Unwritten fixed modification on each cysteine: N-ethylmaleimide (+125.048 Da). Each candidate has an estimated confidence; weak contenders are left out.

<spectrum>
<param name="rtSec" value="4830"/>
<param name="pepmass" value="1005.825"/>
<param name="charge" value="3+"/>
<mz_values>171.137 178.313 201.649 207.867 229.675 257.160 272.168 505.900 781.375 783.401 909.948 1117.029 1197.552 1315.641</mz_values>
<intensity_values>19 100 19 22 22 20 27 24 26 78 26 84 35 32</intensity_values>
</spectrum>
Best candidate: SGLQEVMMRPPDLNHLDALDPDAVEPR
Confidence in the match: about even, 60%
Other possibilities: none of these (about even, 40%)
Precursor neutral mass: 3014.453 Da
Ion assignments: 272.168: y2 | 781.375: y14^2 | 783.401: y7 | 909.948: b16^2 | 1117.029: b20^2 | 1197.552: y11 | 1315.641: y23^2

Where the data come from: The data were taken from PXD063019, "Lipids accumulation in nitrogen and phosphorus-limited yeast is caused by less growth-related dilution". Species listed for the study: Yarrowia lipolytica and Rhodotorula toruloides. Digestion was done with trypsin. Dissociation method: HCD.